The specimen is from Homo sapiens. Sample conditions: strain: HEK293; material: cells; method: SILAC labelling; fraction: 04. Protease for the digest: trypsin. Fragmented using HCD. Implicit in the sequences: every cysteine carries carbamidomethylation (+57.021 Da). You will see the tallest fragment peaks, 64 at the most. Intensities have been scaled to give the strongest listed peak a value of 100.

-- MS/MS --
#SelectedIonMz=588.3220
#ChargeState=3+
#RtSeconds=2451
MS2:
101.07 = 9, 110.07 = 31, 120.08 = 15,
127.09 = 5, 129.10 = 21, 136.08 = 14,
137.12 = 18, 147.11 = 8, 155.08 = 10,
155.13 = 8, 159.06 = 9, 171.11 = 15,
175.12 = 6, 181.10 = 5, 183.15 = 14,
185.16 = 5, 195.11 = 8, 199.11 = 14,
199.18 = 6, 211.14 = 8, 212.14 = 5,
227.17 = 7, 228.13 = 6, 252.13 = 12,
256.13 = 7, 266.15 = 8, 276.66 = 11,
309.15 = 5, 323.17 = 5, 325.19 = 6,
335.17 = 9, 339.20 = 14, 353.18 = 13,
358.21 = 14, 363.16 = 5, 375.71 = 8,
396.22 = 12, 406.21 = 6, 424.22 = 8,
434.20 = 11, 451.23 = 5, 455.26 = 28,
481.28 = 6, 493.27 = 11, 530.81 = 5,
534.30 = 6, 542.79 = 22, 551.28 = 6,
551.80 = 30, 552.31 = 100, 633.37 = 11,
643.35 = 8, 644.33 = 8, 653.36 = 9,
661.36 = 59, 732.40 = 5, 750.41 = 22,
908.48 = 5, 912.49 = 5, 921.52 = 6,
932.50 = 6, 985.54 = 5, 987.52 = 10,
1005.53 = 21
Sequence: PLQGPPAPPGTPTPPPGGK
Posterior probability: 99%
Next best: none
Calculated mass: 1761.9414 Da | Explained intensity: 75% | Cleavages seen: 14 of 18 | Protein: Serine/threonine-protein kinase pim-2 (PIM2, Q9P1W9) | Taxon: Homo sapiens | Measured neutral mass: 1761.944 Da
Matched peaks: 101.07 [immonium Q], 127.09 [int. GP-CO], 129.10 [y1-H2O], 147.11 [y1], 155.08 [int. GP], 171.11 [int. TP-CO], 181.10 [int. TP-H2O], 183.15 [a2], 195.11 [int. PP], 199.11 [int. TP], 211.14 [b2], 228.13 [y5(2+)], 252.13 [int. GPP], 256.13 [int. PGT], 266.15 [int. PPA], 276.66 [y6(2+)], 309.15 [int. PPGG], 323.17 [int. GPPA], 339.20 [b3], 353.18 [int. PPGT], 358.21 [y4], 375.71 [y8(2+)], 396.22 [b4], 406.21 [int. PPPGG], 455.26 [y5], 493.27 [b5], 542.79 [y12-H2O(2+)], 551.28 [int. PPGTPT], 551.80 [y12(2+)], 552.31 [y6], 633.37 [a7], 643.35 [b7-H2O], 644.33 [b7-NH3], 653.36 [y7], 661.36 [b7], 732.40 [y8-H2O], 750.41 [y8], 908.48 [y10], 912.49 [b10], 987.52 [y11-H2O], 1005.53 [y11]